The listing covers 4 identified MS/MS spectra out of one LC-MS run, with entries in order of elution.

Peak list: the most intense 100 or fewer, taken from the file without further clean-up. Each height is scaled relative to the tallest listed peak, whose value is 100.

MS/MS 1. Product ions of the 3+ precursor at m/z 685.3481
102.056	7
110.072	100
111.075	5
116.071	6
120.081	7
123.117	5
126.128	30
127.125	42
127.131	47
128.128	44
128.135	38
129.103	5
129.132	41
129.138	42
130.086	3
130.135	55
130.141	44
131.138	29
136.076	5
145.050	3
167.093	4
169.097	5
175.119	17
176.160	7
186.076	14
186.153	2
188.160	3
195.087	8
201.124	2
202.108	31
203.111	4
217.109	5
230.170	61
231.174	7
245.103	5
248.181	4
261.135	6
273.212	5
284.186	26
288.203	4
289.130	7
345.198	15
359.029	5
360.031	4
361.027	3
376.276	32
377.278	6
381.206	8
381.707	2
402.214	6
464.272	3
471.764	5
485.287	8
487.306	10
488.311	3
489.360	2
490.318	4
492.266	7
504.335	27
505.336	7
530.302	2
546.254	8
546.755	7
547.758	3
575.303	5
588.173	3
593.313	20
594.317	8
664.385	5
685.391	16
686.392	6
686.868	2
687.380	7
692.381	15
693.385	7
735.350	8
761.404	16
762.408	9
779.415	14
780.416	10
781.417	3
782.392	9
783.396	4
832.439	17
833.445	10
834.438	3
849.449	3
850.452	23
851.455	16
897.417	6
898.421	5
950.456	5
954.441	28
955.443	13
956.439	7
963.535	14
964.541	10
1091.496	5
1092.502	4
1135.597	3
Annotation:
- y1 +K(+229.16), 376.276
- y2 +Q, 504.335
- y4 +M(+31.99)D, 782.392
- y5 +D, 897.417
- y6 +G, 954.441
- y7 +H, 1091.496
- y7 2+, 546.254
- b1 +(+229.16)-D, 345.198
- b2 +F, 492.266
- b3 +T, 593.313
- b4 +V, 692.381
- b5 +S, 779.415
- b6 +A, 850.452
- b7 +L, 963.535
- y2-NH3, 487.306
- b3-H2O, 575.303
- b5-H2O, 761.404
- b6-H2O, 832.439
- a2, 464.272
- a4, 664.385
- internal-HG-CO, 167.093
- internal-HG, 195.087
- internal-TV, 201.124
- imm(H), 110.072
- imm(F), 120.081
- whole tag, 230.170
- reporter ion, 126.128
- reporter ion, 127.125
- reporter ion, 127.131
- reporter ion, 128.128
- reporter ion, 128.135
- reporter ion, 129.132
- reporter ion, 129.138
- reporter ion, 130.135
- reporter ion, 130.141
- reporter ion, 131.138
- imm(H) iso1, 111.075
- whole tag iso1, 231.174
- y1 iso1, 377.278
- y2-NH3 iso1, 488.311
- y2 iso1, 505.336
- y7 2+ iso1, 546.755
- b3 iso1, 594.317
- b4 iso1, 693.385
- b5-H2O iso1, 762.408
- b5 iso1, 780.416
- b5 iso2, 781.417
- y4 iso1, 783.396
- b6-H2O iso1, 833.445
- b6 iso1, 851.455
- y5 iso1, 898.421
- y6 iso1, 955.443
- y6 iso2, 956.439
- b7 iso1, 964.541
- y7 iso1, 1092.502
Possible identities:
#1 (+229.16)-DFTVSALHGDM(+31.99)DQK(+229.16) | 90%
Formula: C82[13C]8H142N20[15N]2O30S | Intensity explained: 78% | Protein match: Eukaryotic initiation factor 4A-II (Eif4a2, P10630)

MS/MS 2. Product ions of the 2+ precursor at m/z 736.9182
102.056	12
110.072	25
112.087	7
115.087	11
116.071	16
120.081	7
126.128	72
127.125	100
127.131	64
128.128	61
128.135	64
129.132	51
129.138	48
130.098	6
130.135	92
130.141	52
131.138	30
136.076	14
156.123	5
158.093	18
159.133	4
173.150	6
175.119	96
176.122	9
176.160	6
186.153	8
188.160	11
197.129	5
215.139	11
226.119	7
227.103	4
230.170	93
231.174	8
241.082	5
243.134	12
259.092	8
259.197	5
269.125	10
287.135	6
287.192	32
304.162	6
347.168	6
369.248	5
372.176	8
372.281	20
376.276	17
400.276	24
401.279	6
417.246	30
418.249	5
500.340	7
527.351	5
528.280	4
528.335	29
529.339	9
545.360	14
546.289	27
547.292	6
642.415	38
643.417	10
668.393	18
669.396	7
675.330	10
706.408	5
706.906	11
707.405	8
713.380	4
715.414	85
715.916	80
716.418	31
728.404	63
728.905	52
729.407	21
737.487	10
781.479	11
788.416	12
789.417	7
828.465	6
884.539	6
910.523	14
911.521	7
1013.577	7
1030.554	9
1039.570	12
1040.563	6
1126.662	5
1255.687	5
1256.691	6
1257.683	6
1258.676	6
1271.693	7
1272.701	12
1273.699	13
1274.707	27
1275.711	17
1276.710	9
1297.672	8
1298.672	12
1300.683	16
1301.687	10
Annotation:
- y1 +R, 175.119
- y2 +E, 304.162
- y3 +L, 417.246
- y4 +E, 546.289
- y5 +E, 675.330
- y6 +I, 788.416
- b1 +(+229.16)-G, 287.192
- b2 +L, 400.276
- y1-NH3, 158.093
- y2-NH3, 287.135
- y4-H2O, 528.280
- b4-NH3, 668.393
- b5-NH3, 781.479
- b6-NH3, 910.523
- b7-NH3, 1039.570
- a1, 259.197
- a2, 372.281
- prec-NH3 2+, 728.404
- internal-IEE, 372.176
- imm(E), 102.056
- imm(R-NH3), 112.087
- whole tag, 230.170
- reporter ion, 126.128
- reporter ion, 127.125
- reporter ion, 127.131
- reporter ion, 128.128
- reporter ion, 128.135
- reporter ion, 129.132
- reporter ion, 129.138
- reporter ion, 130.135
- reporter ion, 130.141
- reporter ion, 131.138
- y1 iso1, 176.122
- whole tag iso1, 231.174
- b2 iso1, 401.279
- y3 iso1, 418.249
- y4 iso1, 547.292
- b4-NH3 iso1, 669.396
- prec-NH3 2+ iso1, 728.905
- prec-NH3 2+ iso2, 729.407
- y6 iso1, 789.417
- b6-NH3 iso1, 911.521
Possible identities:
#1 (+229.16)-GLQ(+0.98)RIEELER | 85%
#2 something unlisted | 15%
Formula: C60[13C]4H110N17[15N]O21 | Intensity explained: 63% | Protein match: Titin (Ttn, A2ASS6)

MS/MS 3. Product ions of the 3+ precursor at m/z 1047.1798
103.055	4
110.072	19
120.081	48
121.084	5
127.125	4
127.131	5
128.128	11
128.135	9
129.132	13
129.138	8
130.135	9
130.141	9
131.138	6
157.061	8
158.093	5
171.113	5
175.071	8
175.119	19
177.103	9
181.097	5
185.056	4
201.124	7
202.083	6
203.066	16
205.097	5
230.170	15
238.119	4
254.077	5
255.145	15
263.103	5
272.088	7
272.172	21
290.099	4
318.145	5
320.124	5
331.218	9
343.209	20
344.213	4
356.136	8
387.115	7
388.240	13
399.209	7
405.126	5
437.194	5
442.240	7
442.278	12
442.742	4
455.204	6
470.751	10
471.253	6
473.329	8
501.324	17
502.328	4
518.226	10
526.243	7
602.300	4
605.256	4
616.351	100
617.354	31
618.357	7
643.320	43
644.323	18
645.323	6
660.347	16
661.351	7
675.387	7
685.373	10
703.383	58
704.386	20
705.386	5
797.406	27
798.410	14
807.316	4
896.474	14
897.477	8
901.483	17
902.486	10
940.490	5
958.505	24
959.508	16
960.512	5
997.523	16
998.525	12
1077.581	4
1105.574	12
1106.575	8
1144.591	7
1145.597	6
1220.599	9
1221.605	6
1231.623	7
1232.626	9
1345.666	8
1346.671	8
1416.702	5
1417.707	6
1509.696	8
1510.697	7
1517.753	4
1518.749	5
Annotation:
- y1 +R, 175.119
- y2 +P, 272.172
- y3 +A, 343.209
- y4 +V, 442.278
- y5 +W(+31.99), 660.347
- y6 +H, 797.406
- y6 2+, 399.209
- y7 +V, 896.474
- y8 +T, 997.523
- y9 +F, 1144.591
- y10 +S, 1231.623
- y11 +N, 1345.666
- y12 +A, 1416.702
- y13 +T, 1517.753
- b1 +(+229.16)-T, 331.218
- b2 +G, 388.240
- b3 +L, 501.324
- b4 +D, 616.351
- b5 +S, 703.383
- b7 +PT, 901.483
- b8 +G, 958.505
- b9 +F, 1105.574
- b10 +D, 1220.599
- b13 +SSD, 1509.696
- y1-NH3, 158.093
- y2-NH3, 255.145
- y5-NH3, 643.320
- b5-H2O, 685.373
- b8-H2O, 940.490
- a3, 473.329
- a5, 675.387
- a9, 1077.581
- internal-SS-H2O, 157.061
- internal-GL, 171.113
- internal-SS, 175.071
- internal-GF-CO, 177.103
- internal-DS-H2O, 185.056
- internal-TV, 201.124
- internal-NS, 202.083
- internal-DS, 203.066
- internal-GF, 205.097
- internal-FD, 263.103
- internal-DSS-H2O, 272.088
- internal-DSS, 290.099
- internal-W(+31.99)V, 318.145
- internal-GFD, 320.124
- internal-HW(+31.99), 356.136
- internal-DSSD, 405.126
- internal-VHW(+31.99), 455.204
- internal-PTGFD, 518.226
- internal-HW(+31.99)VA, 526.243
- internal-PTGFDS, 605.256
- imm(H), 110.072
- imm(F), 120.081
- whole tag, 230.170
- reporter ion, 127.125
- reporter ion, 127.131
- reporter ion, 128.128
- reporter ion, 128.135
- reporter ion, 129.132
- reporter ion, 129.138
- reporter ion, 130.135
- reporter ion, 130.141
- reporter ion, 131.138
- imm(F) iso1, 121.084
- y3 iso1, 344.213
- b3 iso1, 502.328
- b4 iso1, 617.354
- b4 iso2, 618.357
- y5-NH3 iso1, 644.323
- y5-NH3 iso2, 645.323
- y5 iso1, 661.351
- b5 iso1, 704.386
- b5 iso2, 705.386
- y6 iso1, 798.410
- y7 iso1, 897.477
- b7 iso1, 902.486
- b8 iso1, 959.508
- b8 iso2, 960.512
- y8 iso1, 998.525
- b9 iso1, 1106.575
- y9 iso1, 1145.597
- b10 iso1, 1221.605
- y10 iso1, 1232.626
- y11 iso1, 1346.671
- y12 iso1, 1417.707
- b13 iso1, 1510.697
- y13 iso1, 1518.749
Possible identities:
#1 (+229.16)-TGLDSPTGFDSSDITANSFTVHW(+31.99)VAPR | 90%
Formula: C135[13C]4H208N35[15N]O47 | Intensity explained: 94% | Protein match: Fibronectin (Fn1, P11276)

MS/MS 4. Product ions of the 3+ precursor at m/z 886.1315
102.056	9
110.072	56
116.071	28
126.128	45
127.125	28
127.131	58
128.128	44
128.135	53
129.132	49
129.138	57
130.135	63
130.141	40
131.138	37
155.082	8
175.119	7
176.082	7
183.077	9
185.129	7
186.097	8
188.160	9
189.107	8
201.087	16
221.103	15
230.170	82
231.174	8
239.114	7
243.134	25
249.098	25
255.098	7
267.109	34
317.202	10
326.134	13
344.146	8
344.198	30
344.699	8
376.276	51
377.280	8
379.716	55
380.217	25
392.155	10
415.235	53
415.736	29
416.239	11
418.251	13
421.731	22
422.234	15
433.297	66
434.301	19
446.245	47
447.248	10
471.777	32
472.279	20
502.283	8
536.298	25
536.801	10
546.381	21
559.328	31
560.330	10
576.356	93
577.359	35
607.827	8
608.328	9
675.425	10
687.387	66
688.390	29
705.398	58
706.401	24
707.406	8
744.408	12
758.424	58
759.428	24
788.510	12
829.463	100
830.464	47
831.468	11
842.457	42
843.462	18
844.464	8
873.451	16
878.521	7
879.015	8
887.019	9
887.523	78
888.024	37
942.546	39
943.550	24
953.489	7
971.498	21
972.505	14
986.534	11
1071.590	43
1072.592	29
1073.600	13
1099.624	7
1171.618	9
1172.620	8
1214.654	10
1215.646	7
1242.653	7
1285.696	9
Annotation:
- y1 +K(+229.16), 376.276
- y2 +G, 433.297
- y3 +E(+14.02), 576.356
- y4 +E, 705.398
- y5 +H, 842.457
- y5 2+, 421.731
- y6 +E, 971.498
- y8 +SL, 1171.618
- y9 +A, 1242.653
- b1 +(+229.16)-S, 317.202
- b2 +E, 446.245
- b3 +L, 559.328
- b4 +Q, 687.387
- b5 +A, 758.424
- b6 +A, 829.463
- b7 +L, 942.546
- b8 +E, 1071.590
- b9 +E(+14.02), 1214.654
- b10 +A, 1285.696
- y4-H2O 2+, 344.198
- y6-H2O, 953.489
- a2, 418.251
- internal-AE-H2O, 183.077
- internal-AL, 185.129
- internal-AE, 201.087
- internal-EH-CO, 239.114
- internal-EL, 243.134
- internal-EH-H2O, 249.098
- internal-EH, 267.109
- internal-EE(+14.02)A-H2O, 326.134
- internal-EE(+14.02)A, 344.146
- imm(E), 102.056
- imm(H), 110.072
- whole tag, 230.170
- reporter ion, 126.128
- reporter ion, 127.125
- reporter ion, 127.131
- reporter ion, 128.128
- reporter ion, 128.135
- reporter ion, 129.132
- reporter ion, 129.138
- reporter ion, 130.135
- reporter ion, 130.141
- reporter ion, 131.138
- whole tag iso1, 231.174
- y4-H2O 2+ iso1, 344.699
- y1 iso1, 377.280
- y5 2+ iso1, 422.234
- y2 iso1, 434.301
- b2 iso1, 447.248
- b3 iso1, 560.330
- y3 iso1, 577.359
- b4 iso1, 688.390
- y4 iso1, 706.401
- y4 iso2, 707.406
- b5 iso1, 759.428
- b6 iso1, 830.464
- b6 iso2, 831.468
- y5 iso1, 843.462
- y5 iso2, 844.464
- b7 iso1, 943.550
- y6 iso1, 972.505
- b8 iso1, 1072.592
- b8 iso2, 1073.600
- y8 iso1, 1172.620
Possible identities:
#1 (+229.16)-SELQAALEE(+14.02)AEASLEHEE(+14.02)GK(+229.16) | 85%
#2 something unlisted | 15%
Formula: C108[13C]8H188N26[15N]2O42 | Intensity explained: 76% | Protein match: Myosin-1 (Myh1, Q5SX40)

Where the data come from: This sample is of Mus musculus origin. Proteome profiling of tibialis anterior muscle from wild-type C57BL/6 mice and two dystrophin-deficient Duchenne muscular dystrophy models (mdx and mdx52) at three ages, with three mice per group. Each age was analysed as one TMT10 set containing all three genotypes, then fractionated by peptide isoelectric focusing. Experimental condition: strain: C57BL/6 background; material: tibialis anterior muscle; health: mixed: healthy and Duchenne muscular dystrophy models; time: 80 weeks of age; multiplexed genotypes: wild type, mdx, mdx52 (3 mice each); fraction: IEF fraction 37. Digestion was done with trypsin. Acquired on Q Exactive with HCD.